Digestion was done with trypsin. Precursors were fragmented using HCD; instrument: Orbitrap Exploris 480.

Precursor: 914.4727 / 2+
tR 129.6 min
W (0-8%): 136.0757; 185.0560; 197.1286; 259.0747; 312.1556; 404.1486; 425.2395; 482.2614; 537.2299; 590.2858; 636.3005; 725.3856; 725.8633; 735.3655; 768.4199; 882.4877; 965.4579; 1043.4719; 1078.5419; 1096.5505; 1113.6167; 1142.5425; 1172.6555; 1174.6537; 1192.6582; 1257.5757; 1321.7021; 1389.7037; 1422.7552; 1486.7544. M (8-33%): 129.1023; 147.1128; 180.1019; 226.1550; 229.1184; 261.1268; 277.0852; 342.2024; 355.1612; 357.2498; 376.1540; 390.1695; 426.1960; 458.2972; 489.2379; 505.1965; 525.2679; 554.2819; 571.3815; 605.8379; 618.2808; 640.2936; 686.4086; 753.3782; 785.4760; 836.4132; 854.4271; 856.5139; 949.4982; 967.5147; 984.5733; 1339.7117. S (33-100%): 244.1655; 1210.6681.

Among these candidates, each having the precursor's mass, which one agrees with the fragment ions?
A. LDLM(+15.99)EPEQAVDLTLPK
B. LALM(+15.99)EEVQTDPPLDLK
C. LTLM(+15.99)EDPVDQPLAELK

A, that is, LDLM(+15.99)EPEQAVDLTLPK. Matched b and y ion counts: 21 for A, 1 for B and 1 for C.

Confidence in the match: very strong, 99%
Fragment ions:
129.1023  y1-H2O
147.1128  y1
226.1550  y2-H2O
229.1184  b2
244.1655  y2
259.0747  int. M(+15.99)E-H2O
261.1268  int. LM(+15.99)
277.0852  int. M(+15.99)E
342.2024  b3
355.1612  int. PEQ
357.2498  y3
376.1540  int. DLM(+15.99)
390.1695  int. LM(+15.99)E
425.2395  b4-CH4SO
426.1960  int. PEQA
458.2972  y4
489.2379  b4
505.1965  int. DLM(+15.99)E
525.2679  int. PEQAV
554.2819  b5-CH4SO
571.3815  y5
590.2858  a5
605.8379  y11 2+
618.2808  b5
640.2936  int. PEQAVD
686.4086  y6
735.3655  y13-NH3 2+
785.4760  y7
856.5139  y8
984.5733  y9
1043.4719  b9
1078.5419  b10-CH4SO
1113.6167  y10
1142.5425  b10
1192.6582  y11-H2O
1210.6681  y11
1257.5757  b11
1321.7021  y12-H2O
1339.7117  y12
1422.7552  y13-CH4SO
1486.7544  y13